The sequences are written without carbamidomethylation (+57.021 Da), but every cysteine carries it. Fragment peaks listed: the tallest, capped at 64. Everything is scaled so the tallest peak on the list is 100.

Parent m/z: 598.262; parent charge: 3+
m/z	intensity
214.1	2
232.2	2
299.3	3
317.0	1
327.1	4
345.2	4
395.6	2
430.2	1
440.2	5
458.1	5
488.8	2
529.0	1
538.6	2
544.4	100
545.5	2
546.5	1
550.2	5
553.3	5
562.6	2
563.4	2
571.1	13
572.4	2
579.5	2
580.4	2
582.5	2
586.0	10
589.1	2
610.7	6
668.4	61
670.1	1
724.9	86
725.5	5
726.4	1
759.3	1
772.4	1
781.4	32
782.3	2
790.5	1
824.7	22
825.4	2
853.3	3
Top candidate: SGSLIDDEADEDDRGAK
Chance of being right: 99%
Formula: C70H113N21O34
Theoretical neutral mass: 1791.7759 Da
Intensity explained: 81%
Bonds covered: 8 of 16
Stretches of unproven order: E8-D10, E11-K17
Fragment ions: 395.6 -> y7++; 553.3 -> y10++; 610.7 -> y11++; 668.4 -> y12++; 724.9 -> y13++; 781.4 -> y14++; 824.7 -> y15++; 853.3 -> y16++; 345.2 -> b4; 458.1 -> b5; 327.1 -> b4-H2O; 544.4 -> y10-H2O++ or y15-H2O+++

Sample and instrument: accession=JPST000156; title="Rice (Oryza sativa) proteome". Sample source (organism): Oryza sativa. Experimental condition: material: undifferentiated cultured cells; extract: tryptic digest; fraction: IEF fraction 1. The digest was prepared with trypsin. The measurements were made on LTQ Orbitrap. Fragments were measured at unit resolution, so match them within 0.5 m/z.